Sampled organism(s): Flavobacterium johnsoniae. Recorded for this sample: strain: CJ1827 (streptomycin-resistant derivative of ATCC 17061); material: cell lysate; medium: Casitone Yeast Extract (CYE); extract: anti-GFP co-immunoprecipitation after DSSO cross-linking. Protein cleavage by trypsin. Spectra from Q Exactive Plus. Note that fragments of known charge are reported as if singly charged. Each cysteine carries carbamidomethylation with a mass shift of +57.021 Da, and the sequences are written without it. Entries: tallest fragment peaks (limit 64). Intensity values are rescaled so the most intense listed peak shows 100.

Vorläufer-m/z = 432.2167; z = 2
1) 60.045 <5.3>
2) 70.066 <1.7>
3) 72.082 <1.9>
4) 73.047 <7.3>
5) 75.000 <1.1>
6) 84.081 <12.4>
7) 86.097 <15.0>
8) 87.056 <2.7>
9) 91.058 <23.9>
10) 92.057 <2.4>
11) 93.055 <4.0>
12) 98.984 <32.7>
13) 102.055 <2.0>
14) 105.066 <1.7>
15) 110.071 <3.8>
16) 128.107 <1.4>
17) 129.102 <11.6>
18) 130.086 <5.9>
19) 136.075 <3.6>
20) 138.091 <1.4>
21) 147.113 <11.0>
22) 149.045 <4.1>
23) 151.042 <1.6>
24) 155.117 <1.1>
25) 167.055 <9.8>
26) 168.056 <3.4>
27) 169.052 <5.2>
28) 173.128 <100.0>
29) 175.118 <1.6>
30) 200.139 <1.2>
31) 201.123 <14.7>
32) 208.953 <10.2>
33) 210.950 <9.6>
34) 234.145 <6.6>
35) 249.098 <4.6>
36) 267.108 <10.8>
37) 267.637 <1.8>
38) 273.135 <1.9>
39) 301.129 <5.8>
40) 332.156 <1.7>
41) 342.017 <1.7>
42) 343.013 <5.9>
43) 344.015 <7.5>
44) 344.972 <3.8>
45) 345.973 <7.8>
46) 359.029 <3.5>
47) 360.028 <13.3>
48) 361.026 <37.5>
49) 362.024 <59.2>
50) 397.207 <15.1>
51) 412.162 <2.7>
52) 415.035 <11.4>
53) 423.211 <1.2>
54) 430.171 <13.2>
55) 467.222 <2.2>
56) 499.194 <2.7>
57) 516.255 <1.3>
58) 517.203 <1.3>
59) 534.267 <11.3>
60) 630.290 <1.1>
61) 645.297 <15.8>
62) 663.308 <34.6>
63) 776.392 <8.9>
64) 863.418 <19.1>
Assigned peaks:
a1: 60.045
imm K-NH3: 84.081
imm L/I: 86.097
imm E: 102.055
imm H: 110.071
y1-H2O: 129.102
y1-NH3: 130.086
imm Y: 136.075
y1: 147.113
a2: 173.128
b2: 201.123
y2: 234.145
internal EH-H2O: 249.098
internal EH: 267.108
y4^2+: 267.637
internal HY-CO: 273.135
internal HY: 301.129
y5^2+: 332.156
y3: 397.207
internal EHY-H2O: 412.162
precursor-H2O^2+: 423.211
internal EHY: 430.171
b4: 467.222
y4-H2O: 516.255
internal EHYS: 517.203
y4: 534.267
b5: 630.290
y5-H2O: 645.297
y5: 663.308
y6: 776.392
precursor: 863.418
Candidate sequences:
  SIEHYSK (99%)
Mass error: +0.4 ppm
Intensity explained: 55%
Bond coverage: 6 of 6
Stretches of unproven order: none